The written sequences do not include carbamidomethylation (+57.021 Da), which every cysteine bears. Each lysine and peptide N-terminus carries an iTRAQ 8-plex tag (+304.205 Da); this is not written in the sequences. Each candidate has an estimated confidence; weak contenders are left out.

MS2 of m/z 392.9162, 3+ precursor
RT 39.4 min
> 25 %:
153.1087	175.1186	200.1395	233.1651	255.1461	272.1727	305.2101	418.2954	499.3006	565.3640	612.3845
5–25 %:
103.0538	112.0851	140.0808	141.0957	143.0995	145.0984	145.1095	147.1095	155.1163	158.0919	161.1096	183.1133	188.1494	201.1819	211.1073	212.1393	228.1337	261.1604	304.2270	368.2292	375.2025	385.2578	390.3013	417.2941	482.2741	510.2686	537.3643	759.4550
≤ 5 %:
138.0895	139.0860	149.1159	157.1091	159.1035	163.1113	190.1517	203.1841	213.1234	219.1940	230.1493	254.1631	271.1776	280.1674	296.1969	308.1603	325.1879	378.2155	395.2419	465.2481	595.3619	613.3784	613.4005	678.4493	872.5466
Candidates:
#1 IFINLPR	near certain
Calculated mass: 1175.7333 Da; Error: -5.6 ppm; Explained intensity: 68%; Cleavages seen: 6 of 6; Precursor neutral mass: 1175.727 Da; Residues whose order the peaks leave open: none
Peak identities: 157.1091 -> y1-H2O, 158.0919 -> y1-NH3, 175.1186 -> y1, 200.1395 -> internal-IN-CO, 228.1337 -> internal-IN, 233.1651 -> internal-FI-CO, 254.1631 -> y2-H2O, 255.1461 -> y2-NH3, 261.1604 -> internal-FI, 272.1727 -> y2, 325.1879 -> internal-NLP, 368.2292 -> y3-NH3, 375.2025 -> internal-FIN, 385.2578 -> y3, 390.3013 -> a1, 418.2954 -> b1, 482.2741 -> y4-NH3, 499.3006 -> y4, 537.3643 -> a2, 565.3640 -> b2, 595.3619 -> y5-NH3, 612.3845 -> y5, 678.4493 -> b3, 759.4550 -> y6

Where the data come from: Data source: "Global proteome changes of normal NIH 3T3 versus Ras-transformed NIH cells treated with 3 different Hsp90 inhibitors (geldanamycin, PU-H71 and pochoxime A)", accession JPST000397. Sample species: Mus musculus. Recorded for this sample: material: cultured fibroblast cells; time: 24 h treatment; medium: DMEM with 10% fetal bovine serum; mixed in run: normal NIH-3T3 and Ras-transformed NIH-3T3 cells treated with vehicle (DMSO), geldanamycin, PU-H71 or pochoxime A. Digestion was done with trypsin. The experiment used TripleTOF 5600 as its mass spectrometer.